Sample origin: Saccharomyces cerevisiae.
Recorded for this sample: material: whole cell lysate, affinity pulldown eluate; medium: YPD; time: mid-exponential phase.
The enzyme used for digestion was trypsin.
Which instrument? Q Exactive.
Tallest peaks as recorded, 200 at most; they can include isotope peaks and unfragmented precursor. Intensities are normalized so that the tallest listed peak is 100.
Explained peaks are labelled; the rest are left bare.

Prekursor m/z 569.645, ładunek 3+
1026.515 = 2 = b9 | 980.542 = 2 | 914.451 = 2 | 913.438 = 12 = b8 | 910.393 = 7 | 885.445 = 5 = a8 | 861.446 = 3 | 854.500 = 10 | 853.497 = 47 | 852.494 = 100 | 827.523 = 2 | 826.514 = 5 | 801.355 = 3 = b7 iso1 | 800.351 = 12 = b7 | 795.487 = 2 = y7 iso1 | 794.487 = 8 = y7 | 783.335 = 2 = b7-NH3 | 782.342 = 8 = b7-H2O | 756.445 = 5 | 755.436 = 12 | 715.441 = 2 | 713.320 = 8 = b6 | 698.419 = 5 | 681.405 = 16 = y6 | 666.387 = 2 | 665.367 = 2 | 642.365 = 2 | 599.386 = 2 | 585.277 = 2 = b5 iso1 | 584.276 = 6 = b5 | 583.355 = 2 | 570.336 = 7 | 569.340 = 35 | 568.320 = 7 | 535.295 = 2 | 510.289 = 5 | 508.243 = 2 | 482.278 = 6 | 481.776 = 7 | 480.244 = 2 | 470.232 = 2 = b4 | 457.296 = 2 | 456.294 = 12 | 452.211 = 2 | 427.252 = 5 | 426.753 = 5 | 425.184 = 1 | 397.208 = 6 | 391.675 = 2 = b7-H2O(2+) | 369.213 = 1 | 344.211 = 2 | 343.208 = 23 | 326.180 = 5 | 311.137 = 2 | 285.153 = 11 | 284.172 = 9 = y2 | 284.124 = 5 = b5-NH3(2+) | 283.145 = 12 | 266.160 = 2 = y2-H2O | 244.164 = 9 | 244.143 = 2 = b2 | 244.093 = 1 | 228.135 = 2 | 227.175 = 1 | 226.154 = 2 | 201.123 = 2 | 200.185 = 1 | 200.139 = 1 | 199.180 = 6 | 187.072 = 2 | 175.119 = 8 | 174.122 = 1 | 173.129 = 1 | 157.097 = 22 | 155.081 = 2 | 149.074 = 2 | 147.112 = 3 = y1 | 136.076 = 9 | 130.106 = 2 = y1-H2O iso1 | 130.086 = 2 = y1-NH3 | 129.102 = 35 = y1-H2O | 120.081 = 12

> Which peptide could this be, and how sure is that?
RSPENESLILNAVHK
P(correct): 99%
Next best: none found

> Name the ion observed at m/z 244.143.
Peak at m/z 244.143, assigned b2: the first 2 residues (RS), charge 1+.

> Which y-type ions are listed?
y1, y2, y6 and y7.